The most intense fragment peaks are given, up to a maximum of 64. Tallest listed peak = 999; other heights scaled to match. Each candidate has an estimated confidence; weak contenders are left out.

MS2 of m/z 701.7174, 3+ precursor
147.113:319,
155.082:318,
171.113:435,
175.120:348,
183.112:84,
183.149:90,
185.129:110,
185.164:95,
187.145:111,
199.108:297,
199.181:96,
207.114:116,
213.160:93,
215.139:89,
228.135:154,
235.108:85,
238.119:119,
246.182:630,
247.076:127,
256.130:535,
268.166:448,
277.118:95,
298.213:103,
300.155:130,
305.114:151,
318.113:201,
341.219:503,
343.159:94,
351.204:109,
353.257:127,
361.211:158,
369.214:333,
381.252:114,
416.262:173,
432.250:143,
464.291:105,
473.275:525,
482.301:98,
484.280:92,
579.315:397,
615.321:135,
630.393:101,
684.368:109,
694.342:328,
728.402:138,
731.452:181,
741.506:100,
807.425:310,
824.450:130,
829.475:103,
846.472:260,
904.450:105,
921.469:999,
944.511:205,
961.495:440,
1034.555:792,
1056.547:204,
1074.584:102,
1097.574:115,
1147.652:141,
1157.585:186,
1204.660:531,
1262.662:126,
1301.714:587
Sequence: MDALLALLSTLDDTTLLQR, probability 0.99
Monoisotopic mass: 2102.1293 Da | Precursor error: +0.5 ppm | Matched intensity: 18% | Cleavages seen: 12 of 18 | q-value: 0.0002 | From protein: triphosphoribosyl-dephospho-CoA synthase (citG, A0ABY3YZ80) | Order not shown by the fragments: M1-D2, L4-A6, S9-T10, T15-L16, L17-Q18
Ions assigned: 175.120 is y1+, 247.076 is b2+, 318.113 is b3+, 416.262 is y3+, 579.315 is y10-H2O++, 615.321 is b6+, 630.393 is y5+, 728.402 is b7+, 731.452 is y6+, 846.472 is y7+, 961.495 is y8+, 1074.584 is y9+, 1262.662 is y11+

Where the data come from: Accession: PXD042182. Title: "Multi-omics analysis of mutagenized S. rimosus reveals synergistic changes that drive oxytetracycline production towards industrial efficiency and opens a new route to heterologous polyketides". Species sampled: Streptomyces rimosus subsp. rimosus. Sample details: material: cells. Proteins were digested with trypsin. Tandem mass spectra were obtained on Q Exactive HF. Fragment m/z values are singly charged equivalents where a charge could be assigned, and as recorded otherwise.